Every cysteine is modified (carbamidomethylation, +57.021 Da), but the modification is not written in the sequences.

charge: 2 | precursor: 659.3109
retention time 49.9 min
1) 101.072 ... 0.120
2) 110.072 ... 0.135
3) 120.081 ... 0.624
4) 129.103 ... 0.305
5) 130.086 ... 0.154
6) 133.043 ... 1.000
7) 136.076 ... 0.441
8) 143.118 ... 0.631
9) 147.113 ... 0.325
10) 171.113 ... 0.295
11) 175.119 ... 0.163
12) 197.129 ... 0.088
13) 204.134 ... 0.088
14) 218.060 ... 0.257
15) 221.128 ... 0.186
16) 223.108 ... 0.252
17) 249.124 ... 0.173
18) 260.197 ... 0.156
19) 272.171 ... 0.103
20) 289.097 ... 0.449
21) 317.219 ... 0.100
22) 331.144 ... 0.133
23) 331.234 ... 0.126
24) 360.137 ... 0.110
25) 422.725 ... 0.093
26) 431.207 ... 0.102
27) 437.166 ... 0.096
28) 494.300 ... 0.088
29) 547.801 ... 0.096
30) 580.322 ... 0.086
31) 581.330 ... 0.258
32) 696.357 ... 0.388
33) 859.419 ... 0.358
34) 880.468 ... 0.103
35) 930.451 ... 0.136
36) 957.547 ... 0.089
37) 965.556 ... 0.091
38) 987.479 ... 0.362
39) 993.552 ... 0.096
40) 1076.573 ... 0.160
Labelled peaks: {"147.11": "y1 +K", "260.20": "y2 +I", "331.23": "y3 +A", "494.30": "y4 +Y", "581.33": "y5 +S", "696.36": "y6 +N[Deamidated]", "859.42": "y7 +Y", "930.45": "y8 +A", "987.48": "y9 +G", "171.11": "b2 +GL", "331.14": "b3 +C", "129.10": "y1-H2O", "130.09": "y1-NH3", "143.12": "a2", "218.06": "internal-CG", "289.10": "internal-CGA", "437.17": "internal-AYN[Deamidated]S", "133.04": "imm C(cam)", "136.08": "imm Y"}
Putative peptide: GLCGAYN[Deamidated]SYAIK
ID confidence: high, 99%
Mods: deamidation on N7; Chemical formula: C58H88N14O19S; Theoretical neutral mass: 1316.6071 Da; Share of listed intensity explained: 66%; Bond coverage: 10 of 11; From protein: ATP synthase gamma chain, chloroplastic (ATP, D8LBF0); Species: Ectocarpus siliculosus; Measured neutral mass: 1316.607 Da; Order not fixed by the main ion series: G1-L2

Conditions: The sample was sourced from Ectocarpus siliculosus. Proteolytic enzyme: trypsin. Spectra from Q Exactive HF-X, fragmentation method HCD.